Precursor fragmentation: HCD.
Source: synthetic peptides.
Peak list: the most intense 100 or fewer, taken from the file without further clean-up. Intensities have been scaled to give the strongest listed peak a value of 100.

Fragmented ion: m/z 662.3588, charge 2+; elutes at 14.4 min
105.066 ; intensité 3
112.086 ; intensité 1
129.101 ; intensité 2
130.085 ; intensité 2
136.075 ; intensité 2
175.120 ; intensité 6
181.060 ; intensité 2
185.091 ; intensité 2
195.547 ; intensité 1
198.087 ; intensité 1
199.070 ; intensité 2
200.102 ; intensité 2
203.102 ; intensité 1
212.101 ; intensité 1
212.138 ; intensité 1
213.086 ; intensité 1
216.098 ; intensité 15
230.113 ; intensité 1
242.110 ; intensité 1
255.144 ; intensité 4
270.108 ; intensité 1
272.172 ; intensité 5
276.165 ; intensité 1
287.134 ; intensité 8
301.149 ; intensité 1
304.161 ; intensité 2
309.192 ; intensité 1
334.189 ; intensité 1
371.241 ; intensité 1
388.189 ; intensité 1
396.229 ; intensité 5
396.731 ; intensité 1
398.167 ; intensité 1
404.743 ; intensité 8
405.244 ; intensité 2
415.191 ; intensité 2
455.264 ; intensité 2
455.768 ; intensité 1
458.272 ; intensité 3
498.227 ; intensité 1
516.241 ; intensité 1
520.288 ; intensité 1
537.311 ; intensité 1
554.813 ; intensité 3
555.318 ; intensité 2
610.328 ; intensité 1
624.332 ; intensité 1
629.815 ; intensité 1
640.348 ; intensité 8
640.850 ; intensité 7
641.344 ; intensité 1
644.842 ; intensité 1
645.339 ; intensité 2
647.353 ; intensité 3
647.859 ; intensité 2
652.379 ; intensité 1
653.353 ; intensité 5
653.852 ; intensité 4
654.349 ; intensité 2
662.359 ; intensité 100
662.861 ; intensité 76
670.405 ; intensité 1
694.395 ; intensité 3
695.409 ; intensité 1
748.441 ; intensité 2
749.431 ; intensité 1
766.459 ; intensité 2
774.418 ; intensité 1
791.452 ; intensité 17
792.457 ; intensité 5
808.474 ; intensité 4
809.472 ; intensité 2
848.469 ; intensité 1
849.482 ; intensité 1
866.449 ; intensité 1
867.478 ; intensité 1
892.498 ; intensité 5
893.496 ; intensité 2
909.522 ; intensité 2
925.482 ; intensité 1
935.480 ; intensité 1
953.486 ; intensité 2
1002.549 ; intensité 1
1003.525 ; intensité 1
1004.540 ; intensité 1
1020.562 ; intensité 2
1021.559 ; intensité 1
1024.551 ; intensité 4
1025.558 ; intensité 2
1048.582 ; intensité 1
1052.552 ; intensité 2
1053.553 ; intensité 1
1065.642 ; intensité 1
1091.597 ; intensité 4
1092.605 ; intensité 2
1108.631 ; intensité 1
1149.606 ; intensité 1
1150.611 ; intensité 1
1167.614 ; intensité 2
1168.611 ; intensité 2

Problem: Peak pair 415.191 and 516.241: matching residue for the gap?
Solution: The separation is 101.050, consistent with threonine (T) at residue mass 101.048.

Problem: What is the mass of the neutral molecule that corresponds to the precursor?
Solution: 1322.703 Da, which is the difference m/z − 1.00728 multiplied by 2.

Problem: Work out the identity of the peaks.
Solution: y1 +R = 175.120 | y2 +P = 272.172 | y3 +V = 371.241 | y4 +S = 458.272 | y7 +PPR = 808.474 | y7++ = 404.743 | y8 +T = 909.522 | y8++ = 455.264 | y10 +AQ = 1108.631 | y10++ = 554.813 | b2 +SQ = 216.098 | b3 +A = 287.134 | b4 +Q = 415.191 | b5 +T = 516.241 | b8 +PPR = 866.449 | b9 +S = 953.486 | b10 +V = 1052.552 | b11 +P = 1149.606 | y2-NH3 = 255.144 | y6-NH3 = 694.395 | y7-NH3 = 791.452 | y7-NH3++ = 396.229 | y8-NH3 = 892.498 | y9-NH3 = 1020.562 | y10-NH3 = 1091.597 | y11-NH3++ = 610.328 | b2-H2O = 198.087 | b2-NH3 = 199.070 | b3-NH3 = 270.108 | b4-NH3 = 398.167 | b5-H2O = 498.227 | b9-H2O = 935.480 | a9 = 925.482 | a10 = 1024.551 | parent-H2O++ = 653.353 | parent++ = 662.359 | internal-QA = 200.102 | internal-QT-H2O = 212.101 | internal-QT = 230.113 | internal-AQT = 301.149 | internal-PPRSV = 537.311 | immonium R-NH3 = 112.086 | y7-NH3++ 13C = 396.731 | y7++ 13C = 405.244 | y8++ 13C = 455.768 | y10++ 13C = 555.318 | parent-H2O++ 13C = 653.852 | parent-H2O++ 13C2 = 654.349 | parent++ 13C = 662.861 | y7-NH3 13C = 792.457 | y7 13C = 809.472 | y8-NH3 13C = 893.496 | y9-NH3 13C = 1021.559 | a10 13C = 1025.558 | b10 13C = 1053.553 | y10-NH3 13C = 1092.605

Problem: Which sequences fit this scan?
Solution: SQAQTPPRSVPR
Assignment confidence: 99%
Not ruled out: nothing close

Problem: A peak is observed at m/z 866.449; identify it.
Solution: The identity of the m/z 866.449 peak is b8: the first 8 residues (SQAQTPPR), charge 1+.

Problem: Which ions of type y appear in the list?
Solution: y1, y2, y3, y4, y7, y8 and y10.